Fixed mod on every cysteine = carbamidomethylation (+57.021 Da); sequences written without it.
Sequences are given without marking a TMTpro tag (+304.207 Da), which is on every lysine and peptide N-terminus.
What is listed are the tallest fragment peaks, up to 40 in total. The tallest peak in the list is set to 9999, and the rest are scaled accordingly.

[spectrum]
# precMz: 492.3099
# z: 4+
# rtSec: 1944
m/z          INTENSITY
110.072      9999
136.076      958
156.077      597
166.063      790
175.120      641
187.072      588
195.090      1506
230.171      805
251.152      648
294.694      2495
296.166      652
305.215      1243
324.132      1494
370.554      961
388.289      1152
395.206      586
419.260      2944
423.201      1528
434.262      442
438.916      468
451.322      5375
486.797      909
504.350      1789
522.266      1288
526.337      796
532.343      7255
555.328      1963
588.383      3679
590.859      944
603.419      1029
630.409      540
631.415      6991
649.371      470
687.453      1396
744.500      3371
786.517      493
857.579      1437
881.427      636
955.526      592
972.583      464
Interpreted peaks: y1 451.322 | y2 588.383 | y2²⁺ 294.694 | y3 687.453 | y4 786.517 | y6 972.583 | y6²⁺ 486.797 | y7²⁺ 555.328 | y7³⁺ 370.554 | b2 419.260 | b3 532.343 | b4 631.415 | b5 744.500 | b6 857.579 | b8²⁺ 526.337 | b9²⁺ 590.859 | a3 504.350 | a4 603.419 | internal GE 187.072 | internal HG 195.090 | internal IH 251.152 | internal HGE 324.132 | internal HGEV 423.201 | imm(H) 110.072 | tag ion 305.215
Best candidate: GGLVLIHGEVVHK
Posterior probability: 99%
Modifications: only the fixed ones
Chemical formula: C78[13C]14H154N20[15N]4O22
Mass error: +4.3 ppm
Matched intensity: 85%
Source protein: Phytanoyl-CoA dioxygenase domain-containing protein 1 (Phyhd1, Q9DB26)
Residues: 235-247
Species: Mus musculus
Measured neutral mass: 1965.210 Da

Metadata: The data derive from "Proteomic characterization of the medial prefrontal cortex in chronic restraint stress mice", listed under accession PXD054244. Organism(s): Mus musculus. Proteolysis was carried out with trypsin. Which instrument? Orbitrap Fusion Lumos.